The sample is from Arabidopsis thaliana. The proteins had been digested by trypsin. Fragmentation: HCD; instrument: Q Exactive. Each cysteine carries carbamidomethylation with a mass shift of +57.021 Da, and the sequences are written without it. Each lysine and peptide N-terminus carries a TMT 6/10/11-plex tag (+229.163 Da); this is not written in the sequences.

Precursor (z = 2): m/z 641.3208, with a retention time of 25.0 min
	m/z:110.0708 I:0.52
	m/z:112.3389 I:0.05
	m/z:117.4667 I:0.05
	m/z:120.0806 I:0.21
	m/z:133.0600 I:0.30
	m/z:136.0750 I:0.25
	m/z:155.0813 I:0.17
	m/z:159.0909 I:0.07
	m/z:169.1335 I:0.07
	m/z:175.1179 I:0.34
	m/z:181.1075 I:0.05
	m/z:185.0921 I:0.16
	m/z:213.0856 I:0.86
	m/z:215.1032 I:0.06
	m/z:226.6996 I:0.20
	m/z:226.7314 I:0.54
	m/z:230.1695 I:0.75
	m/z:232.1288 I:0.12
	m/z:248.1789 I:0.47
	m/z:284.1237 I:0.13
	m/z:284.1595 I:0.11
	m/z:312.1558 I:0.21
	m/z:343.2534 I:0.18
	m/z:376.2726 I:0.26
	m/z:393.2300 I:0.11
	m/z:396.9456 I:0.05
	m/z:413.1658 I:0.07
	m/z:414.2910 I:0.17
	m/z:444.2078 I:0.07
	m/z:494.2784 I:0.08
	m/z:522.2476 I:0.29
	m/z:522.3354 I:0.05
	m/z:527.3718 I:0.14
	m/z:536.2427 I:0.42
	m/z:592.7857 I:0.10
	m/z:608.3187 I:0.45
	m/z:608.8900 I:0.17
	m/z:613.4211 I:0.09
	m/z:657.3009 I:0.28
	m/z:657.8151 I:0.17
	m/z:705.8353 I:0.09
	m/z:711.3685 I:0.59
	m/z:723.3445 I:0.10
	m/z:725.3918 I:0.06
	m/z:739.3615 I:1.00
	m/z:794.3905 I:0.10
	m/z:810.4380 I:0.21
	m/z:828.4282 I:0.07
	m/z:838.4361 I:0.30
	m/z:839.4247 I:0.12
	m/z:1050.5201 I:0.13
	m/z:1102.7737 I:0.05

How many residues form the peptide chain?
10 residues long.

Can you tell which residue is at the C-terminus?
Asparagine, i.e. N.

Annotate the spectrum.
y1 (133.0600) | y2 (232.1288) | y4 (444.2078) | b1 (393.2300) | b2 (494.2784) | b4 (608.3187) | b5 (739.3615) | b6 (838.4361) | b8 (1050.5201) | y2-NH3 (215.1032) | a5 (711.3685) | a6 (810.4380) | int VPD (312.1558) | imm. Y (136.0750) | whole tag (230.1695)

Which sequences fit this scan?
#1 YTGGMVPDVN, 0.99

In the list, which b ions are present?
b1, b2, b4, b5, b6 and b8.

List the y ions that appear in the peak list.
y1, y2 and y4.

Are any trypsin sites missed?
No, none.